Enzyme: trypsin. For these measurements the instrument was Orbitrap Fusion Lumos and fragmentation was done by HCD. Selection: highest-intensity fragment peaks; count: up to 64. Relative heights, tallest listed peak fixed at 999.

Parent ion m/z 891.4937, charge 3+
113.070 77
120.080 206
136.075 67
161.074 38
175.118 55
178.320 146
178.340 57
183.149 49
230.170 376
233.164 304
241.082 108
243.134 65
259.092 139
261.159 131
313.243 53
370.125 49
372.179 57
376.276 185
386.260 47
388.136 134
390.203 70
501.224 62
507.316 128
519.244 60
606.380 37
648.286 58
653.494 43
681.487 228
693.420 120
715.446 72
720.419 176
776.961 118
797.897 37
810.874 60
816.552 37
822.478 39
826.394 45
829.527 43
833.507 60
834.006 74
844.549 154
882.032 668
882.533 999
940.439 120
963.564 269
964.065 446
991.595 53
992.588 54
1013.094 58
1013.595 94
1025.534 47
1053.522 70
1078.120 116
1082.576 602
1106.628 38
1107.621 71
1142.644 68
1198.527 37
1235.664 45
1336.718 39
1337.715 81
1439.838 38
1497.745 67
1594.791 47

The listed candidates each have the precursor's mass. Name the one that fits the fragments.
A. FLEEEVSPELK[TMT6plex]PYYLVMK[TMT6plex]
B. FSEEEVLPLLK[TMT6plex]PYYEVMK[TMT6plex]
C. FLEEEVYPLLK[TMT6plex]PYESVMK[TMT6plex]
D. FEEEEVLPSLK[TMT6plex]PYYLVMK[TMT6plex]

C, that is, FLEEEVYPLLK[TMT6plex]PYESVMK[TMT6plex]. Matched b and y fragment ions: 11 for A, 3 for B, 16 for C and 5 for D.

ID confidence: 99%
Identified fragments: F immonium at 120.080, Y immonium at 136.075, cleaved tag at 230.170, a2 at 233.164, internal EE-H2O at 241.082, internal LE at 243.134, internal EE at 259.092, b2 at 261.159, internal EEE-H2O at 370.125, internal LEE at 372.179, y1 at 376.276, internal EEE at 388.136, b3 at 390.203, y2 at 507.316, b4 at 519.244, y3 at 606.380, b5 at 648.286, internal PLLK[TMT6plex] at 681.487, y4 at 693.420, y8^2+ at 720.419, y9^2+ at 776.961, y10^2+ at 833.507, y10^2+ M+1 at 834.006, y11^2+ at 882.032, y11^2+ M+1 at 882.533, y12^2+ at 963.564, y12^2+ M+1 at 964.065, y13^2+ at 1013.094, y13^2+ M+1 at 1013.595, b15-NH3^2+ at 1025.534, y7 at 1082.576, y8 at 1439.838